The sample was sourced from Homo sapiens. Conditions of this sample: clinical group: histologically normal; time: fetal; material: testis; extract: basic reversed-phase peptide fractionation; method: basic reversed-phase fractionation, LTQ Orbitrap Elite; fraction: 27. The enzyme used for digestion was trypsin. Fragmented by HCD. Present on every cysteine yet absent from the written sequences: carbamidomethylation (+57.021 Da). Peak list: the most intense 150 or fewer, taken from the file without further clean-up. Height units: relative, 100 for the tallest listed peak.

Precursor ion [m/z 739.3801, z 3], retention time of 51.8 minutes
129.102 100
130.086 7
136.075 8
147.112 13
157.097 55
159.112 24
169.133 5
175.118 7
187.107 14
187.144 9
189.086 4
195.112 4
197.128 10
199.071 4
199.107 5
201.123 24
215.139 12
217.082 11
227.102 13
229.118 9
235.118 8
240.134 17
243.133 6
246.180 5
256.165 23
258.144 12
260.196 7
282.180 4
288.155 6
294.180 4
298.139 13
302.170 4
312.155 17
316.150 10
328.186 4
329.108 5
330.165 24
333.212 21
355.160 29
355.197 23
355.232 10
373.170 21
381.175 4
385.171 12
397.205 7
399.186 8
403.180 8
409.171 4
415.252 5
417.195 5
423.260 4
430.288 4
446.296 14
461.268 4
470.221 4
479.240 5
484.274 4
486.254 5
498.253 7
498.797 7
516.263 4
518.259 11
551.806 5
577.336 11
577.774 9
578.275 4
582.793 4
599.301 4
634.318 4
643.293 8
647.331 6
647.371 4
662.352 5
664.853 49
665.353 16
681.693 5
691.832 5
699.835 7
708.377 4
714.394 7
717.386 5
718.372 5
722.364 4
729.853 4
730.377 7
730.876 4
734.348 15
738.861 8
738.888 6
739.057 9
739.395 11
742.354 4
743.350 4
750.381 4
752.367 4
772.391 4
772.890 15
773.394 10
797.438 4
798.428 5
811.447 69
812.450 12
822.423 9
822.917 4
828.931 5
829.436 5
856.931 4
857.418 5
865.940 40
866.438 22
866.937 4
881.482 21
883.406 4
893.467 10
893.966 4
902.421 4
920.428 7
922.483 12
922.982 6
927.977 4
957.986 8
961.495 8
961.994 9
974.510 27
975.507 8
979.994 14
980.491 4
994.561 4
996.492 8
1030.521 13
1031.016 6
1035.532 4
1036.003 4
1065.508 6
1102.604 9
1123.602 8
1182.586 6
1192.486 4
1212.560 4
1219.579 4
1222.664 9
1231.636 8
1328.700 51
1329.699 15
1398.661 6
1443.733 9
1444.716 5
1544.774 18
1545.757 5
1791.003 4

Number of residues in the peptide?
A total of 19 residues.

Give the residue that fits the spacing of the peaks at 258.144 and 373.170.
The residue matching the gap of 115.026 is aspartate (D), residue mass 115.027.

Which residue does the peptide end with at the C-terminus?
Lysine [K].

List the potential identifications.
(carb)-LTDISVTDPEKYPHMLSVK
Certainty: 99%

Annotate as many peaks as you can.
a1 at 129.102 | y7 at 811.447 | b1 at 157.097 | y11 at 1328.700 | y11^2 at 664.853 | y15^2 at 865.940 | b3-H2O at 355.160 | y8 at 974.510 | int(SV-CO) at 159.112 | int(IS) at 201.123 | int(TDI) at 330.165 | int(PEK) at 355.197 | y15^2 iso1 at 866.438 | y3 at 333.212 | b3 at 373.170 | y13 at 1544.774 | b2-H2O at 240.134 | int(TDI-H2O) at 312.155 | y11^2 iso1 at 665.353 | y11 iso1 at 1329.699 | y13^2 at 772.890 | y4 at 446.296 | int(SV) at 187.107 | y17^2 at 979.994 | y1 at 147.112 | int(PE) at 227.102 | int(DIS-H2O) at 298.139 | y18^2 at 1030.521 | b2 at 258.144 | y16^2 at 922.483 | y7 iso1 at 812.450 | y4-NH3^2 at 215.139 | int(PEKY) at 518.259 | y5 at 577.336 | int(TD) at 217.082 | y13^2 iso1 at 773.394 | int(DIS) at 316.150 | y14^2 at 822.423 | int(DI) at 229.118 | y12 at 1443.733 | y9 at 1102.604 | imm Y at 136.075 | int(PH) at 235.118 | y8 iso1 at 975.507 | int(SVTD) at 403.180 | y10 at 1231.636 | y6 at 714.394 | y1-NH3 at 130.086 | y18^2 iso1 at 1031.016 | int(SVT) at 288.155 | y16^2 iso1 at 922.982 | y2 at 246.180 | b4 at 486.254 | int(PE-CO) at 199.107 | y9^2 at 551.806 | int(TDIS) at 417.195 | y8-NH3^2 at 479.240 | int(TD-CO) at 189.086 | int(DPEK) at 470.221 | int(PEKYPH) at 752.367 | y17^2 iso1 at 980.491 | b13-NH3^2 at 743.350 | y15-H2O^2 at 856.931 | int(TD-H2O) at 199.071 | y12^2 at 722.364 | y15^2 iso2 at 866.937

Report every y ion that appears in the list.
y1, y2, y3, y4, y5, y6, y7, y8, y9, y10, y11, y12, y13, y14, y15, y16, y17 and y18.

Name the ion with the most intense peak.
The signal at m/z 129.102 is annotated a1: the first residue (L), charge 1+, minus CO.

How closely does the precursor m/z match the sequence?
The calculated value is m/z 739.3804, and the resulting error is -0.5 ppm.

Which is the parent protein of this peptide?
U6 snRNA-associated Sm-like protein LSm2 (LSM2, Q9Y333), residues 40 to 58.